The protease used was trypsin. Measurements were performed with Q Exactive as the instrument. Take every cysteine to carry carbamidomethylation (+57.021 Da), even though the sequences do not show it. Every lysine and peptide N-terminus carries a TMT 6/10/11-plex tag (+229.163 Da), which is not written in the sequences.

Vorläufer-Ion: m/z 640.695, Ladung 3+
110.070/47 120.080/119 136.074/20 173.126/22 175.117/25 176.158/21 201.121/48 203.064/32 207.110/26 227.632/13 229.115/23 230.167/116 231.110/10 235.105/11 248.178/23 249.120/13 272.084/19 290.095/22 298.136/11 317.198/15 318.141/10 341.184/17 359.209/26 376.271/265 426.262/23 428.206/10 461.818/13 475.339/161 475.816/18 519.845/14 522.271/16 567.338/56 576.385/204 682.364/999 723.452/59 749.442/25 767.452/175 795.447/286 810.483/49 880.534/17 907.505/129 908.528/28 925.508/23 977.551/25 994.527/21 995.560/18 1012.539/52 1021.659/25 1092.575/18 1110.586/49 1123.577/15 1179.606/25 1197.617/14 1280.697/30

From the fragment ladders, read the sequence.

For the precursor at m/z 640.695 in charge state 3+, the neutral mass is 1919.063 Da.

Start at 19.018 (water plus a proton) and follow the y series from the C-terminus:
y1 376.271: +357.253 = K(+229.16)
y2 475.339: +99.068 = V
y3 576.385: +101.046 = T
y4 723.452: +147.067 = F
y5 810.483: +87.031 = S
y6 925.508: +115.025 = D
y7 1012.539: +87.031 = S
Beyond the last y ion, up to the whole peptide (MH+): 907.53 = an unassigned stretch

With a proton (1.007) as the starting point, the b ladder from the N-terminus reads:
b1 317.198: +316.191 = S with the terminal +229.16
b3 567.338: +250.140 = a gap (could be H + L/I, in either order)
b4 682.364: +115.026 = D
b5 795.447: +113.083 = L/I
b6 908.528: +113.081 = L/I
b7 995.560: +87.032 = S
b8 1110.586: +115.026 = D
b9 1197.617: +87.031 = S

That gives S[250.140]DLLSDSFTVK; these steps do not settle the rest. Read L as L or I.

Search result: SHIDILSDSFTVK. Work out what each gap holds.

HI accounts for the 250.140 gap (calc. 250.143).
Total: 1919.077 Da calculated, 1919.063 Da from the precursor.

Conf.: 0.99
Fragment assignments:
* 376.271 = y1
* 475.339 = y2
* 576.385 = y3
* 723.452 = y4
* 810.483 = y5
* 925.508 = y6
* 1012.539 = y7
* 317.198 = b1
* 227.632 = b2^2
* 567.338 = b3
* 682.364 = b4
* 795.447 = b5
* 908.528 = b6
* 995.560 = b7
* 1110.586 = b8
* 1197.617 = b9
* 907.505 = y6-H2O
* 994.527 = y7-H2O
* 977.551 = b7-H2O
* 1092.575 = b8-H2O
* 1179.606 = b9-H2O
* 426.262 = a2
* 767.452 = a5
* 880.534 = a6
* 173.126 = int(LS-CO)
* 201.121 = int(LS)
* 203.064 = int(SD)
* 207.110 = int(SF-CO)
* 229.115 = int(ID)
* 231.110 = int(FT-H2O)
* 235.105 = int(SF)
* 249.120 = int(FT)
* 272.084 = int(SDS-H2O)
* 290.095 = int(SDS)
* 110.070 = imm. H
* 120.080 = imm. F
* 230.167 = whole tag